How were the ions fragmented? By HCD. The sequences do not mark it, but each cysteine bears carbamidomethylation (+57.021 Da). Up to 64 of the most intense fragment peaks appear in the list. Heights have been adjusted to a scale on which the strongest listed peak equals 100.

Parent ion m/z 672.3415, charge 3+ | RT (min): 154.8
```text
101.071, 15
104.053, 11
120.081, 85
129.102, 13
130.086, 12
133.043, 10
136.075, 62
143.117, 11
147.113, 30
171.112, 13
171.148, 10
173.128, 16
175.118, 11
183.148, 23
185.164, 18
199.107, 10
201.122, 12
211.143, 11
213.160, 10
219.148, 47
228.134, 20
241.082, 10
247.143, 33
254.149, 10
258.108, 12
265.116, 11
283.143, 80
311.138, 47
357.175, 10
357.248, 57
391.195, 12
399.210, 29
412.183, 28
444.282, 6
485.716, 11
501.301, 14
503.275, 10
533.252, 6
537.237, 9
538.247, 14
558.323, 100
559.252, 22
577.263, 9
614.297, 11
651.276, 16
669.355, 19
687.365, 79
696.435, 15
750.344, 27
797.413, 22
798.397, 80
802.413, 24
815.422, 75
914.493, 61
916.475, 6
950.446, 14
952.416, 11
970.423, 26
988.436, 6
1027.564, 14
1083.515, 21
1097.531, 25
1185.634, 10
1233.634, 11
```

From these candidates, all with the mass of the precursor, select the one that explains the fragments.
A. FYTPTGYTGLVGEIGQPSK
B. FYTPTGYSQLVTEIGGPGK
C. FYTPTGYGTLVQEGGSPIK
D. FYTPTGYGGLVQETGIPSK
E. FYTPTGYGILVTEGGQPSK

Choose C, FYTPTGYGTLVQEGGSPIK.

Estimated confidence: 0.99
Fragment ions:
mz,ion
558.323,y6
120.081,imm F
283.143,a2
798.397,y8-NH3
687.365,y7
815.422,y8
136.075,imm Y
914.493,y9
357.248,y3
311.138,b2
147.113,y1
399.210,y8-H2O++
412.183,b3
970.423,b9-H2O
802.413,y16++
183.148,int PI-CO
797.413,y8-H2O
1083.515,b10-H2O
228.134,int VQ
669.355,y7-H2O
185.164,int LV-CO
101.071,imm Q
501.301,y5
1027.564,y10
171.112,int TP-CO
129.102,y1-H2O
258.108,int QE
130.086,y1-NH3
211.143,int PI
265.116,int YT
1185.634,y12
357.175,int VQE
199.107,int TP
213.160,int LV
577.263,int PTGYGT
444.282,y4
988.436,b9